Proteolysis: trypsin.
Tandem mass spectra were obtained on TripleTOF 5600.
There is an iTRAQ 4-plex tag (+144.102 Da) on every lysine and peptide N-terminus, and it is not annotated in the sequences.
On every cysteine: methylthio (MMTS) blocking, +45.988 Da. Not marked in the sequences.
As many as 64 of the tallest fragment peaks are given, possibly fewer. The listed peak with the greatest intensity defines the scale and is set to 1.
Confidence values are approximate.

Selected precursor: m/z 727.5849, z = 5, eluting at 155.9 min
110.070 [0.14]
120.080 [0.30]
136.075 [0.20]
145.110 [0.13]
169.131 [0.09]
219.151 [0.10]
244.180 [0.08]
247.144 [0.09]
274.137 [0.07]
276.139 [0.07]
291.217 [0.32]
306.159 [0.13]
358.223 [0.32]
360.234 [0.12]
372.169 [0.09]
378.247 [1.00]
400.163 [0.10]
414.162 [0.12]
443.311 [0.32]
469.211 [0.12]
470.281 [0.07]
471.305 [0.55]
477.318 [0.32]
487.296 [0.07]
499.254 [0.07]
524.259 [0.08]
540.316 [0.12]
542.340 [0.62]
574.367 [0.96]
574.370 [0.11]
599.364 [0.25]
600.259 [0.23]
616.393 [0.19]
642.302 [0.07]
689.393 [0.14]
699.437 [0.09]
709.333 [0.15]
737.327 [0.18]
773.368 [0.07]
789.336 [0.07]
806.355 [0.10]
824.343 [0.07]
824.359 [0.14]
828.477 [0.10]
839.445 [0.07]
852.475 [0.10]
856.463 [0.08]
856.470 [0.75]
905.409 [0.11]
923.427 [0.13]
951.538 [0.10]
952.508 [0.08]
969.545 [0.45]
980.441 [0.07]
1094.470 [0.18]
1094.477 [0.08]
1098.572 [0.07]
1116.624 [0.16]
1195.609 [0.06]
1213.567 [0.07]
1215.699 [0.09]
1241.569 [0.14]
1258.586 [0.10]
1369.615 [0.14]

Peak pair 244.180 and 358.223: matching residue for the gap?
Subtraction gives 114.043, which matches the residue mass of asparagine (N) (114.043).

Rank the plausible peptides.
VNLAGQELFVVPAHYMHSVGNFQVYDPVSK
Match confidence: 99%

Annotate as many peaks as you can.
y2 at 378.247, y4 at 574.367, b4 at 542.340, b3 at 471.305, b8 at 969.545, y1 at 291.217, b2 at 358.223, a3 at 443.311, y3 at 477.318, F immonium at 120.080, b5 at 599.364, int PAHYM at 600.259, Y immonium at 136.075, int PAHYMH at 737.327, b9 at 1116.624, H immonium at 110.070, y5 at 689.393, whole tag at 145.110, int PAH at 306.159, y2-H2O at 360.234, y6 at 852.475, a7 at 828.477, y7 at 951.538, int FV-CO at 219.151, b10 at 1215.699, int AHY at 372.169, int FV at 247.144, b8-NH3 at 952.508, b7 at 856.463, b1 at 244.180, b7-NH3 at 839.445, b21-H2O^2 at 1195.609

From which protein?
FprA family A-type flavoprotein (DN052_14570, A0A2W1K0I8), residues 125 to 154.

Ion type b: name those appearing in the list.
b1, b2, b3, b4, b5, b7, b8, b9 and b10.

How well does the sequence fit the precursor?
The m/z should be 727.5811 in theory, so the error is +5.2 ppm.

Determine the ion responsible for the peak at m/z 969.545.
You are looking at b8 at m/z 969.545, which corresponds to the first 8 residues (VNLAGQEL), charge 1+.